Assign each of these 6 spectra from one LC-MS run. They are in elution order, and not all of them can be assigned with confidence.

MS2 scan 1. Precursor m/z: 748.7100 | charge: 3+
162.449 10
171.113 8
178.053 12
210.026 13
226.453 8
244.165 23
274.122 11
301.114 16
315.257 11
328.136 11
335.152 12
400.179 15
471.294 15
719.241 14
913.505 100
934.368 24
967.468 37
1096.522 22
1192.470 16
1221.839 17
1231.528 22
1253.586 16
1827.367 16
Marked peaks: nothing assigned
Candidate: not identified

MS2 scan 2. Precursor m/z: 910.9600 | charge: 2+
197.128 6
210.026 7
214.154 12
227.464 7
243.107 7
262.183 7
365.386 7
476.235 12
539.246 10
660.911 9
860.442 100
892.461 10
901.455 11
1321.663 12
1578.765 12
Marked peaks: y4 476.235; y8 860.442; y13 1321.663; y15 1578.765; b5-NH3 539.246; a2 214.154; p-H2O++ 901.455; int. VP 197.128; int. QGG 243.107
Candidate: QIEQGGFTVPSTVAEEK as its M+1 isotope - 0.90

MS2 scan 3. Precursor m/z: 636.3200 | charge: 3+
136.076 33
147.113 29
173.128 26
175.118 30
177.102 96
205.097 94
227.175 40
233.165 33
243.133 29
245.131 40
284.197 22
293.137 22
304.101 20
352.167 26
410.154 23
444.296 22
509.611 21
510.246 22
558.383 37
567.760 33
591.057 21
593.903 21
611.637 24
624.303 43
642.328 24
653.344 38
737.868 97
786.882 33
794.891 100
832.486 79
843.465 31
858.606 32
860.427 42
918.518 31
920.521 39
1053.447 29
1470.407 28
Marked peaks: nothing assigned
Candidate: unknown

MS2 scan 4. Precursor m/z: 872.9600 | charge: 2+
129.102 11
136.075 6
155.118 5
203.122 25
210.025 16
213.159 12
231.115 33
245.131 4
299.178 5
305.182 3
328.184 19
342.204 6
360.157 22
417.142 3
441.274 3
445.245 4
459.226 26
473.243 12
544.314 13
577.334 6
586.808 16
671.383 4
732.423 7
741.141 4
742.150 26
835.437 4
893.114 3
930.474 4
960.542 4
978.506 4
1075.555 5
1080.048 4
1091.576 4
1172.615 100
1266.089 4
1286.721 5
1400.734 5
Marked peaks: nothing assigned
Candidate: no confident match

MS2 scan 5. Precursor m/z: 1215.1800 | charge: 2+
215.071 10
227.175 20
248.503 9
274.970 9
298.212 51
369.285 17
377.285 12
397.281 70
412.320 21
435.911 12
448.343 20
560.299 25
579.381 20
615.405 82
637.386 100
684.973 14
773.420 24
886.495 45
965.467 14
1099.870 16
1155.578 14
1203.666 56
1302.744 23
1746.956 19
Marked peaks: nothing assigned
Candidate: unidentified

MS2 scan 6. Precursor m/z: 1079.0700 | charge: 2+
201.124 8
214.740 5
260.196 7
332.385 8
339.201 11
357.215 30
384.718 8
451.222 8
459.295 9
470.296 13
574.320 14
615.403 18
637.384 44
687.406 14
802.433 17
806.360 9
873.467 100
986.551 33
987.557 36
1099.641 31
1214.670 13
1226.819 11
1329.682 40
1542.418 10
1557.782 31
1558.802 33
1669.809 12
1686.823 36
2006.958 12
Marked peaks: y2 260.196; y4 459.295; y5 574.320; y6 687.406; y7 802.433; y8 873.467; y9 986.551; y10 1099.641; y11 1214.670; y12 1329.682; y14 1557.782; y15 1686.823; b2 201.124; b4 357.215; b5 470.296; y15-NH3 1669.809; b4-H2O 339.201; y9 iso1 987.557
Candidate: ISVGIEDLDDLIADLDQALK as its M+1 isotope - 0.90

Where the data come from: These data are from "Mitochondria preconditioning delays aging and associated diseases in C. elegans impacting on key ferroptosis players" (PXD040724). The sample was sourced from Caenorhabditis elegans. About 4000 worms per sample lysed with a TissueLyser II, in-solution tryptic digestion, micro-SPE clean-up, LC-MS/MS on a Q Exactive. Digested with trypsin. Tandem mass spectra were obtained on Q Exactive.